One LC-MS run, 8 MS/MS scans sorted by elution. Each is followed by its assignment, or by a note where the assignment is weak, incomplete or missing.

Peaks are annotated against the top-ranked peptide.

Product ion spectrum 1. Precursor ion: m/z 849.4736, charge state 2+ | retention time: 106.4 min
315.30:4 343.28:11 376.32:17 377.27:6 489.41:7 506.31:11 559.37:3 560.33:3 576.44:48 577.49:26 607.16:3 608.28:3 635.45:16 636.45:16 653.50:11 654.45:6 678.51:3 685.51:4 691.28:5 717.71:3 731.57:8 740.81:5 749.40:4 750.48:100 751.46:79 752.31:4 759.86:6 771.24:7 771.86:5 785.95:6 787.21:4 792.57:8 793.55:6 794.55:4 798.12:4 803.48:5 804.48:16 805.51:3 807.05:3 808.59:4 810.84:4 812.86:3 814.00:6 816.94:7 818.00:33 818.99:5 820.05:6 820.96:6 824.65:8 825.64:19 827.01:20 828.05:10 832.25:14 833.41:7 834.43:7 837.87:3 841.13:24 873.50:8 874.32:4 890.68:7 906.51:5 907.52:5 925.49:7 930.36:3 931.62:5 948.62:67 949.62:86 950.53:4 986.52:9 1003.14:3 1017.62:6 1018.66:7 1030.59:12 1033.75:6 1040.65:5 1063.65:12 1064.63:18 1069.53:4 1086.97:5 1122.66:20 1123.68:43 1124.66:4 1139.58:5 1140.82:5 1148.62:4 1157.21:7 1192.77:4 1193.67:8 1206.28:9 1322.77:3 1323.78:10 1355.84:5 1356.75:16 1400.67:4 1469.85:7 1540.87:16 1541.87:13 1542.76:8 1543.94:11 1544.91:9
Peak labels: 315.30: a(1)+; 343.28: b(1)+; 376.32: y(1)+; 377.27: y(1)+ isotope; 489.41: y(2)+; 506.31: b(2)+; 576.44: y(3)+; 635.45: b(3)+; 750.48: b(4)+; 792.57: y(5)+; 793.55: y(5)+ isotope; 873.50: y(6)-H2O+; 874.32: y(6)-H2O+ isotope; 906.51: b(6)+; 931.62: y(7)-NH3+; 948.62: y(7)+; 1063.65: y(8)+; 1122.66: b(8)+; 1192.77: y(9)+; 1322.77: b(10)+; 1355.84: y(10)+
Interpretation: [+229.1629]-LYEN[+0.9840]GVTDSLK[+229.1629] (99%)
Modifications: a TMT 6/10/11-plex tag on the N-terminus, deamidation on N4 and a TMT 6/10/11-plex tag on K11
Calculated mass: 1696.9289 Da
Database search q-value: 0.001
Observed mass: 1696.933 Da
Order not fixed by the main ion series: G5-V6, T7-D8

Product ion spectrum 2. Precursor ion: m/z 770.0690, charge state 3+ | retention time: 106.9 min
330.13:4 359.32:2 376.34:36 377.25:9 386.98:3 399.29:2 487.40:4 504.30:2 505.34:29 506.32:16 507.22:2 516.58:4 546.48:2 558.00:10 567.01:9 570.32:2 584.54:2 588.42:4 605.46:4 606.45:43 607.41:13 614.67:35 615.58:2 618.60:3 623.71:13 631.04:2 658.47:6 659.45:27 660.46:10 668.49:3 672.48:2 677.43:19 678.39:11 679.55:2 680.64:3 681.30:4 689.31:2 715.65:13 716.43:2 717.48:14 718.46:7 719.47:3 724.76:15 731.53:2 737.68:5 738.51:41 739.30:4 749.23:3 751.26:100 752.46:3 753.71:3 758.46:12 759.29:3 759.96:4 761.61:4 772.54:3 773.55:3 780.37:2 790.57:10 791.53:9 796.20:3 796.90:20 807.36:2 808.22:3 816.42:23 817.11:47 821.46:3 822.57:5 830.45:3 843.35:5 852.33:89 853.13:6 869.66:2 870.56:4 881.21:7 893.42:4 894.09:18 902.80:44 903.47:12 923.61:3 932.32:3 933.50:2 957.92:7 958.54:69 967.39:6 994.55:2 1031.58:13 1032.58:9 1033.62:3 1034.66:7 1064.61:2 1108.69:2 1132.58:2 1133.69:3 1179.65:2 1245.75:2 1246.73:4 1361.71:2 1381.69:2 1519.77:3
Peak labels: 359.32: y(1)-NH3+; 376.34: y(1)+; 377.25: y(1)+ isotope; 487.40: y(2)-H2O+; 505.34: y(2)+; 558.00: b(8)-H2O++; 567.01: b(8)++; 588.42: y(3)-H2O+; 606.45: y(3)+; 607.41: y(3)+ isotope; 614.67: b(9)-H2O++; 623.71: b(9)++; 659.45: y(4)-H2O+; 677.43: y(4)+; 678.39: y(4)+ isotope; 715.65: b(11)-H2O++; 724.76: b(11)++; 759.96: b(12)++; 772.54: y(5)-H2O+; 790.57: y(5)+; 816.42: b(13)++; 852.33: b(14)++; 902.80: b(15)++; 1031.58: b(7)+; 1032.58: b(7)+ isotope; 1132.58: b(8)+; 1245.75: b(9)+
Interpretation: [+229.1629]-DQTDDQVTIDSALATQ[+0.9840]K[+229.1629] (95%)
Modifications: a TMT 6/10/11-plex tag on the N-terminus, deamidation on Q16 and a TMT 6/10/11-plex tag on K17
Calculated mass: 2307.1847 Da
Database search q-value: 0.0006
Observed mass: 2307.185 Da
Order not fixed by the main ion series: D1-V7, D10-S11

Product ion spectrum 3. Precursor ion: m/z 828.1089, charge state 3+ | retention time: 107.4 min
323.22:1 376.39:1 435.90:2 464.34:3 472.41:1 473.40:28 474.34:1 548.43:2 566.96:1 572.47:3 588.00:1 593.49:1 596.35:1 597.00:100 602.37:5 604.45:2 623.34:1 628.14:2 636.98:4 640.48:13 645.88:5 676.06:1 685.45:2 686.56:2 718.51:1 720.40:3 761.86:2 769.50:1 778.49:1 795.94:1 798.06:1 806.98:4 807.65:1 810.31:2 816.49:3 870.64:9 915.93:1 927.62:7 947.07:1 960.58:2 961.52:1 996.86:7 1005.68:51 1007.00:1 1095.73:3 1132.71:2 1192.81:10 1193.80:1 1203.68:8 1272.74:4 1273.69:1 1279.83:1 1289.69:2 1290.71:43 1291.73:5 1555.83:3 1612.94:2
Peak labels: 464.34: y(7)++; 473.40: y(2)+; 474.34: y(2)+ isotope; 572.47: y(3)+; 597.00: y(10)++; 602.37: b(9)++; 636.98: b(10)-H2O++; 640.48: y(11)++; 645.88: b(10)++; 806.98: b(14)++; 870.64: y(6)+; 927.62: y(7)+; 1005.68: b(18)++; 1095.73: y(9)+; 1192.81: y(10)+; 1193.80: y(10)+ isotope; 1203.68: b(9)+; 1272.74: b(10)-H2O+; 1279.83: y(11)+; 1290.71: b(10)+; 1291.73: b(10)+ isotope; 1555.83: b(13)+
Interpretation: [+229.1629]-NLFNN[+0.9840]QGNASPPAGPSNVPK[+229.1629] (40%); alternatively [+229.1629]-NLFNNQGN[+0.9840]ASPPAGPSNVPK[+229.1629] (40%); alternatively [+229.1629]-NLFNNQ[+0.9840]GNASPPAGPSNVPK[+229.1629] (10%); alternatively [+229.1629]-NLFN[+0.9840]NQGNASPPAGPSNVPK[+229.1629] (5%)
Positional isomers that this scan does not fully resolve.
Observed mass: 2481.305 Da

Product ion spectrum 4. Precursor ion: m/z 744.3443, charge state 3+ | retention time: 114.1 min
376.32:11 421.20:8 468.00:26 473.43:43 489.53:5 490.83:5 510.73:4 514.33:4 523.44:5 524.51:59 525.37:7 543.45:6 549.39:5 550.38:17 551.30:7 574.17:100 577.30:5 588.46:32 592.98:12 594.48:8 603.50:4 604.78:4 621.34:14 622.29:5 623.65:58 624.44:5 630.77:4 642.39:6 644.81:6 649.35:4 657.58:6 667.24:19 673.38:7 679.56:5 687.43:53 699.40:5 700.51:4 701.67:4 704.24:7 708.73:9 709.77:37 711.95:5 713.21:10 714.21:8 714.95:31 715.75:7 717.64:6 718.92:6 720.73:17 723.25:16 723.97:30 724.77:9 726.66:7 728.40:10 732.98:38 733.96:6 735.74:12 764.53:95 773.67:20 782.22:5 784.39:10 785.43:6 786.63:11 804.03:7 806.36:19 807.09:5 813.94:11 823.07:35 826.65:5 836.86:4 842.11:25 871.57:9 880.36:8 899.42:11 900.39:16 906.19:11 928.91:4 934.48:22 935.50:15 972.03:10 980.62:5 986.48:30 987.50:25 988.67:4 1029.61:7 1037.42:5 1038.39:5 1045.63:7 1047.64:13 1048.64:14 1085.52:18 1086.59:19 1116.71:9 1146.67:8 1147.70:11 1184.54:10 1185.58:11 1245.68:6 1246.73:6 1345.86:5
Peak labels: 421.20: y(3)+; 524.51: b(7)++; 543.45: y(9)++; 549.39: a(3)+; 550.38: y(4)+; 551.30: y(4)+ isotope; 574.17: b(8)++; 577.30: b(3)+; 592.98: y(10)++; 621.34: y(5)+; 622.29: y(5)+ isotope; 623.65: b(9)++; 649.35: y(11)++; 667.24: b(10)++; 784.39: y(6)+; 785.43: y(6)+ isotope; 806.36: b(5)+; 899.42: y(7)+; 906.19: b(14)++; 934.48: b(6)+; 935.50: b(6)+ isotope; 986.48: y(8)+; 1047.64: b(7)+; 1085.52: y(9)+; 1146.67: b(8)+; 1184.54: y(10)+; 1245.68: b(9)+
Interpretation: [+229.1629]-TDMDNQIVVSDYAQ[+0.9840]MDR (85%); alternatively anything else (15%)
Modifications: a TMT 6/10/11-plex tag on the N-terminus and deamidation on Q14
Calculated mass: 2230.0085 Da
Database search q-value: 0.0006
Observed mass: 2230.011 Da
Order not fixed by the main ion series: T1-M3, D4-N5, M15-R17

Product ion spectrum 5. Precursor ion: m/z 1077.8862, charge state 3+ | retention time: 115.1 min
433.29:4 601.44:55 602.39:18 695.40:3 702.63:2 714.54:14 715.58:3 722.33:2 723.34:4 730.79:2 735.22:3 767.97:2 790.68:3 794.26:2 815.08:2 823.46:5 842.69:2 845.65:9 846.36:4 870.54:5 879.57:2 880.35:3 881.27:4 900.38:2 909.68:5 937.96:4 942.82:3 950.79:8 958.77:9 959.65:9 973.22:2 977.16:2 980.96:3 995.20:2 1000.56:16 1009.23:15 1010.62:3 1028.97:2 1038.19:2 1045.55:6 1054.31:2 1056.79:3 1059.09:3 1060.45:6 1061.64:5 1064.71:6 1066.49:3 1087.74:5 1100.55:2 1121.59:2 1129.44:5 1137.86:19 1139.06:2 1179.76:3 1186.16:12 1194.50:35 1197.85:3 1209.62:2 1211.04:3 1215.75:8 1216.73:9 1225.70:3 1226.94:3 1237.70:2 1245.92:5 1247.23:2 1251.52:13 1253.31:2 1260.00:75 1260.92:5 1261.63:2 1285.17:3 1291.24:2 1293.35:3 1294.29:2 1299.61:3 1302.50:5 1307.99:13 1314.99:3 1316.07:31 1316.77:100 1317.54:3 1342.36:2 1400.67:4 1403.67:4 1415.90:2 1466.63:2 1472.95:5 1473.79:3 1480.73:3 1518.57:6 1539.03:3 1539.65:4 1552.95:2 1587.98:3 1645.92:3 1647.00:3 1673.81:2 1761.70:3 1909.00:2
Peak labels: 433.29: y(2)+; 601.44: y(4)+; 602.39: y(4)+ isotope; 714.54: y(5)+; 715.58: y(5)+ isotope; 823.46: b(15)++; 845.65: y(6)+; 870.54: b(7)+; 958.77: y(7)+; 1009.23: b(19)++; 1087.74: y(8)+; 1137.86: b(21)++; 1194.50: b(22)++; 1215.75: y(9)+; 1260.00: b(23)++; 1307.99: b(24)-NH3++; 1316.07: b(24)++; 1403.67: b(12)+; 1415.90: y(11)+; 1472.95: y(12)+; 1473.79: y(12)+ isotope; 1645.92: b(15)+; 1647.00: b(15)+ isotope
Interpretation: [+229.1629]-GGPPGQFHD[-18.0106]NANGGQNGTVQEIMIPAGK[+229.1629] (85%); alternatively anything else (15%)
Modifications: a TMT 6/10/11-plex tag on the N-terminus, dehydration on D9 and a TMT 6/10/11-plex tag on K28
Calculated mass: 3230.6297 Da
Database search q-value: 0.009
Observed mass: 3230.637 Da
Order not fixed by the main ion series: G1-F7, H8-N12, G13-Q15, T18-V19, P25-A26, G27-K28

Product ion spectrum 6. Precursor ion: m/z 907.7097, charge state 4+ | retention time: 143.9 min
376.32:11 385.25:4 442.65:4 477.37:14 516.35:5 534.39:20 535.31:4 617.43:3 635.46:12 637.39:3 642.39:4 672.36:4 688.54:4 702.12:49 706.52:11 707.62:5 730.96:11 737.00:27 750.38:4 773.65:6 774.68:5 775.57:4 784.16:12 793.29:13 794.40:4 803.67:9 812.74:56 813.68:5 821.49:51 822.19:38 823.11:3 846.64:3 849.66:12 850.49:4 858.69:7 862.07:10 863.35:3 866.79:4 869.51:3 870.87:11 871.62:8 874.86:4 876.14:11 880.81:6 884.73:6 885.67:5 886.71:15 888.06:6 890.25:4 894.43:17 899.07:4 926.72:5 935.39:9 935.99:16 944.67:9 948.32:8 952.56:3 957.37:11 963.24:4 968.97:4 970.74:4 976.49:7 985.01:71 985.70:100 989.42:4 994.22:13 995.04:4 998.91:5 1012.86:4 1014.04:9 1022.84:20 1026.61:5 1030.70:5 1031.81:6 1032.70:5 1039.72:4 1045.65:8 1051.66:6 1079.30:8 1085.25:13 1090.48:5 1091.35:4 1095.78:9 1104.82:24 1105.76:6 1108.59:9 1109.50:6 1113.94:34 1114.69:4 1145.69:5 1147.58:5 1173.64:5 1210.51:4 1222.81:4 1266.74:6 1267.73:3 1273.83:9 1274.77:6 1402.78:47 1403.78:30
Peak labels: 376.32: y(1)+; 477.37: y(2)+; 516.35: y(3)-H2O+; 534.39: y(3)+; 535.31: y(3)+ isotope; 617.43: y(4)-H2O+; 635.46: y(4)+; 672.36: b(4)+; 702.12: b(10)++; 706.52: y(5)+; 707.62: y(5)+ isotope; 773.65: b(5)+; 821.49: y(14)++; 862.07: y(15)-H2O++; 869.51: y(6)+; 870.87: y(15)++; 944.67: b(15)++; 952.56: y(7)-H2O+; 957.37: y(17)++; 985.01: b(16)-H2O++; 994.22: b(16)++; 1022.84: b(17)++; 1030.70: b(7)+; 1104.82: y(20)-H2O++; 1108.59: b(19)++; 1113.94: y(20)++; 1145.69: b(8)+; 1266.74: y(10)-NH3+; 1267.73: y(10)-NH3+ isotope; 1402.78: b(10)+; 1403.78: b(10)+ isotope
Interpretation: [+229.1629]-VIETTEQDQEPSEATVGN[+0.9840]GEVTLTYATGTK[+229.1629] (80%); alternatively anything else (20%)
Observed mass: 3626.810 Da

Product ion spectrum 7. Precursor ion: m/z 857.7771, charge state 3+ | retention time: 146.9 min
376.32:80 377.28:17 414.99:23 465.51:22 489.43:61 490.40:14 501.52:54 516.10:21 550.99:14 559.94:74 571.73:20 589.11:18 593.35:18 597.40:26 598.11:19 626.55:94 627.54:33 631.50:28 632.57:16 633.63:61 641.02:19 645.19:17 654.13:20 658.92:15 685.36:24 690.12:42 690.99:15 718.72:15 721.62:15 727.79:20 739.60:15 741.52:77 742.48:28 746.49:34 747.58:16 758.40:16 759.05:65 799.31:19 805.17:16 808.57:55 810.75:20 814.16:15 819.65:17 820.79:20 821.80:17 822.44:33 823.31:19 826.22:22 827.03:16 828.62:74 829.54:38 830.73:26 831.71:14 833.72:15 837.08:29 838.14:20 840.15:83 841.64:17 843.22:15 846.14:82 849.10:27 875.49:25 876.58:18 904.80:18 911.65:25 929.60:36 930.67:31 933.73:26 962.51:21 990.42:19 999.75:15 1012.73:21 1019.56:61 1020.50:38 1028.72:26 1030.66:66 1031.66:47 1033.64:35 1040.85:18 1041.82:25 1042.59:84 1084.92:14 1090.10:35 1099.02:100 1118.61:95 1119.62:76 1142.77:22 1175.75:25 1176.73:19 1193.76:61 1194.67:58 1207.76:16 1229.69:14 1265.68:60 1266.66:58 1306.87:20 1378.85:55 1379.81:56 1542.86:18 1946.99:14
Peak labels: 376.32: y(1)+; 377.28: y(1)+ isotope; 414.99: y(5)++; 465.51: y(6)++; 489.43: y(2)+; 490.40: y(2)+ isotope; 516.10: y(7)++; 550.99: b(9)-H2O++; 559.94: b(9)++; 597.40: y(8)++; 626.55: y(3)+; 627.54: y(3)+ isotope; 631.50: b(4)+; 633.63: b(10)++; 654.13: y(9)++; 690.12: b(11)++; 741.52: y(4)+; 742.48: y(4)+ isotope; 746.49: b(5)+; 747.58: b(5)+ isotope; 828.62: y(5)+; 829.54: y(5)+ isotope; 849.10: y(13)++; 875.49: b(6)+; 911.65: y(6)-H2O+; 929.60: y(6)+; 962.51: b(7)+; 1012.73: y(7)-H2O+; 1019.56: b(8)+; 1020.50: b(8)+ isotope; 1030.66: y(7)+; 1031.66: y(7)+ isotope; 1099.02: b(18)++; 1118.61: b(9)+; 1119.62: b(9)+ isotope; 1175.75: y(8)-H2O+; 1193.76: y(8)+; 1265.68: b(10)+; 1266.66: b(10)+ isotope; 1306.87: y(9)+; 1378.85: b(11)+; 1379.81: b(11)+ isotope
Interpretation: [+229.1629]-SGAWDESGVFIYTTSN[+0.9840]HIK[+229.1629] (98%)
Modifications: a TMT 6/10/11-plex tag on the N-terminus, deamidation on N16 and a TMT 6/10/11-plex tag on K19
Calculated mass: 2570.3059 Da
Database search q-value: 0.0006
Observed mass: 2570.309 Da
Order not fixed by the main ion series: S1-W4

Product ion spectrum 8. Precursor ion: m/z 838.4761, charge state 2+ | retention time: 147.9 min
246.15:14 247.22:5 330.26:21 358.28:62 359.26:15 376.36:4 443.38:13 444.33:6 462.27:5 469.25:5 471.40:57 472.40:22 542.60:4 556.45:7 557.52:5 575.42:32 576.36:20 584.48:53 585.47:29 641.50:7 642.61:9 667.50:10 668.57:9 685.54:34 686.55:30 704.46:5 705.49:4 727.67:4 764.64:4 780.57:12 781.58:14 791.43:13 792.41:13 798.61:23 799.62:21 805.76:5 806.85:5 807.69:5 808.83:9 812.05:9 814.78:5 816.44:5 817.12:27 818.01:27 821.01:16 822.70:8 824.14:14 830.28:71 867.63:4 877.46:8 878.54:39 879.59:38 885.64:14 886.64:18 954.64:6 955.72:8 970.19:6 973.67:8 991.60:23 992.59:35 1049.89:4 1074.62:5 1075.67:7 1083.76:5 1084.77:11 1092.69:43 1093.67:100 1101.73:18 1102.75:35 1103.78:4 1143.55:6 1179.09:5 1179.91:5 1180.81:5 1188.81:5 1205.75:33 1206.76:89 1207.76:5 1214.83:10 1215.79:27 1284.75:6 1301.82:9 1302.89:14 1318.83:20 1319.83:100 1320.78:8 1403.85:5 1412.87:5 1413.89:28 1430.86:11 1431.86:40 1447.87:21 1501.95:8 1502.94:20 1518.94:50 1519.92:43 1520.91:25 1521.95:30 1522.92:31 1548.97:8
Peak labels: 246.15: y(2)+; 330.26: a(1)+; 358.28: b(1)+; 359.26: b(1)+ isotope; 443.38: a(2)+; 462.27: y(4)+; 471.40: b(2)+; 472.40: b(2)+ isotope; 556.45: a(3)+; 575.42: y(5)+; 584.48: b(3)+; 667.50: b(4)-H2O+; 685.54: b(4)+; 704.46: y(6)+; 780.57: b(5)-H2O+; 781.58: b(5)-NH3+; 791.43: y(7)+; 798.61: b(5)+; 867.63: b(6)-H2O+; 878.54: y(8)+; 885.64: b(6)+; 954.64: b(7)-H2O+; 955.72: b(7)-NH3+; 973.67: y(9)-H2O+; 991.60: y(9)+; 1074.62: y(10)-H2O+; 1075.67: y(10)-NH3+; 1083.76: b(8)-H2O+; 1084.77: b(8)-NH3+; 1092.69: y(10)+; 1101.73: b(8)+; 1205.75: y(11)+; 1214.83: b(9)+; 1284.75: b(10)-NH3+; 1301.82: b(10)+; 1318.83: y(12)+; 1412.87: b(11)-H2O+; 1413.89: b(11)-NH3+; 1430.86: b(11)+; 1501.95: b(12)+
Interpretation: [+229.1629]-QLLTLSSELSQ[+0.9840]AR (98%)
Modifications: a TMT 6/10/11-plex tag on the N-terminus and deamidation on Q11
Calculated mass: 1674.9355 Da
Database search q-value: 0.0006
Observed mass: 1674.938 Da
Order not fixed by the main ion series: none

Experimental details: Organism(s): Homo sapiens. Recorded for this sample: run type: fraction series; strain: Jurkat; material: cells; health: T-cell acute lymphoblastic leukemia cell line; time: 4 hours; tmt channels: vehicle (DMSO) x3, ALV1 1 µM, ALV2 1 µM; fraction: 20. Peptides were generated by digestion with trypsin. Precursors were fragmented using CID; instrument: Orbitrap Fusion Lumos. Fragments were measured at unit resolution, so match them within 0.5 m/z.